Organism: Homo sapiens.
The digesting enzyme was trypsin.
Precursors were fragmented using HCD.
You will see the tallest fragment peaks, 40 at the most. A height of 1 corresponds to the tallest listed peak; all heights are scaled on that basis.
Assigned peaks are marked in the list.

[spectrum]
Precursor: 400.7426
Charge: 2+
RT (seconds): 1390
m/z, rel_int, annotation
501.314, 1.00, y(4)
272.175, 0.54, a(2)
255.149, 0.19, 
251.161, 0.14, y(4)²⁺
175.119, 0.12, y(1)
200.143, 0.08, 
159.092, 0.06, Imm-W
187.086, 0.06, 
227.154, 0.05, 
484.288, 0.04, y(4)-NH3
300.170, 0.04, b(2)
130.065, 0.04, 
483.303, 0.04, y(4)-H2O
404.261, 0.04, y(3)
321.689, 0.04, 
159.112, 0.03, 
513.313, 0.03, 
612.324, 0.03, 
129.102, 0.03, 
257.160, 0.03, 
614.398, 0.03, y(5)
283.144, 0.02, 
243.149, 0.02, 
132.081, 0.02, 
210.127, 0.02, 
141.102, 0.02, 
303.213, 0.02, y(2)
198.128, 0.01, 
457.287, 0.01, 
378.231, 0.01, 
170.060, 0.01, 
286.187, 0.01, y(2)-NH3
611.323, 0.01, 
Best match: WIPTKR (near certain)
PTMs: none
Elemental formula: C38H61N11O8
Backbone bonds with an ion: 5 of 5
Organism: Homo sapiens
Order taken from the database: none